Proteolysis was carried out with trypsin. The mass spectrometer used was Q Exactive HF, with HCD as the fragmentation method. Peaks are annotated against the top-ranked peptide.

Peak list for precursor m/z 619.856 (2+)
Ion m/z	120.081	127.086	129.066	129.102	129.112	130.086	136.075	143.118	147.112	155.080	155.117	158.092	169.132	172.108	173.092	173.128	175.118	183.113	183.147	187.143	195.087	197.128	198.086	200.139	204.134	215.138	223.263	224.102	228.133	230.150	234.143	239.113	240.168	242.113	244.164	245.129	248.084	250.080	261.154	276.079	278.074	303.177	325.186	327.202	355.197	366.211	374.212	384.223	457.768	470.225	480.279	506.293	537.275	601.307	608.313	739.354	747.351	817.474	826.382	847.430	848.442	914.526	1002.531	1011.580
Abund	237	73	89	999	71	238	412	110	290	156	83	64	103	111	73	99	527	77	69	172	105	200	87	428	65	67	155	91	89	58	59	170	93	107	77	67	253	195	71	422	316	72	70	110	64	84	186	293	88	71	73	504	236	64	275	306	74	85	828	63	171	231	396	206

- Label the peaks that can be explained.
  147.112: y1+ +K
204.134: y2+ +G
261.154: y3+ +G
817.474: y9+
914.526: y10+ +P
457.768: y10++
1011.580: y11+ +P
506.293: y11++
228.133: b2+ +NL
325.186: b3+ +P
129.102: y1-H2O+
130.086: y1-NH3+
200.139: a2+
480.279: int. PPSVV

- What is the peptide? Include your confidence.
  NLPPSVVATVGGK
Posterior probability: 0.99
Close rivals: n/a